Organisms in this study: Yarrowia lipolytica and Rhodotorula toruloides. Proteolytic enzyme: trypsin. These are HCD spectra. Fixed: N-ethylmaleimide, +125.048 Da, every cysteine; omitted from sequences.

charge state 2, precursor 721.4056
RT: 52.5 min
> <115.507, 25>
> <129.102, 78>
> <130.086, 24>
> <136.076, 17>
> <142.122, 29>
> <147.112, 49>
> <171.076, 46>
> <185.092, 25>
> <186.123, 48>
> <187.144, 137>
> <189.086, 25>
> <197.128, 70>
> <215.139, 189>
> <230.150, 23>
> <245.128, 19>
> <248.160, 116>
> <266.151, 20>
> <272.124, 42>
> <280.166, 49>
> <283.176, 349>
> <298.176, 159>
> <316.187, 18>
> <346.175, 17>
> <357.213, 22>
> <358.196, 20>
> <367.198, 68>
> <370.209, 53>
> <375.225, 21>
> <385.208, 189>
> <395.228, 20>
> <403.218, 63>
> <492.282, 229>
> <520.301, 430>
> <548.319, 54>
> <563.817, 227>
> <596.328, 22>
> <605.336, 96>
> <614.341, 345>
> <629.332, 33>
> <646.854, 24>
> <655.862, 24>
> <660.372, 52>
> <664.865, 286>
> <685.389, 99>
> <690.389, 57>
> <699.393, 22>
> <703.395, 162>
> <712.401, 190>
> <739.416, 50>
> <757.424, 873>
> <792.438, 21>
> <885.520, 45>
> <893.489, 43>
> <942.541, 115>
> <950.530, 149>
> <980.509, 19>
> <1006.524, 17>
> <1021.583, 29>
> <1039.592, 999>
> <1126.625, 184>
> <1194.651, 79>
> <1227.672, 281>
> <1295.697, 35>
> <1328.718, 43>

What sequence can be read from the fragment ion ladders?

The precursor ion at m/z 721.4056 carries charge 2+, so its neutral mass is 1440.797 Da.

We read the y series from the C-terminus, starting from water plus a proton (19.018):
y1 147.112: +128.094 = K
y2 248.160: +101.048 = T
y3 395.228: +147.068 = F
y4 492.282: +97.054 = P
y6 660.372: +168.090 = a mass that would fit A + P
y7 757.424: +97.052 = P
y8 885.520: +128.096 = K
y9 942.541: +57.021 = G
y10 1039.592: +97.051 = P
y11 1126.625: +87.033 = S
y12 1227.672: +101.047 = T
y13 1328.718: +101.046 = T
End of the y ladder to MH+: 113.09 = L/I

b series read N-terminus first; origin at a proton (1.007):
b2 215.139: +214.132 = a mass that would fit L/I + T
b3 316.187: +101.048 = T
b4 403.218: +87.031 = S
b? 685.389: +282.171 = a stretch that the mass alone does not identify
b? 950.530: +265.141 = a mass that would fit H + K
b? 1194.651: +244.121 = a mass that would fit F + P, or L/I + M
b? 1295.697: +101.046 = T
From the final b ion to the whole peptide (MH+ minus water): 128.10 = K

Reading, N- to C-terminus: LTTSPGKP(168.090 Da)PFTK (unresolved stretches are given as masses). I and L are not distinguished.

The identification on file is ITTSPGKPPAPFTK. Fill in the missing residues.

168.090: PA, 168.090 by calculation
Whole peptide: calculated 1440.798 Da, measured 1440.797.

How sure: near certain, 99%
Peak labels:
y1-H2O	129.102
y1-NH3	130.086
y1	147.112
int. TS-H2O	171.076
int. SP	185.092
int. GK	186.123
a2	187.144
int. TS	189.086
b2-H2O	197.128
b2	215.139
y2-H2O	230.150
int. PF	245.128
y2	248.160
int. PPA	266.151
int. PGK	283.176
b3-H2O	298.176
b3	316.187
int. PFT	346.175
y7-H2O 2+	370.209
a4	375.225
b4-H2O	385.208
y3	395.228
b4	403.218
y4	492.282
y10 2+	520.301
int. PGKPPA	548.319
y11 2+	563.817
y12-H2O 2+	605.336
y12 2+	614.341
y13-H2O 2+	655.862
y6	660.372
y13 2+	664.865
b7	685.389
precursor-H2O 2+	712.401
y7-H2O	739.416
y7	757.424
y8	885.520
y9	942.541
b10	950.530
y10-H2O	1021.583
y10	1039.592
y11	1126.625
b12	1194.651
y12	1227.672
b13	1295.697
y13	1328.718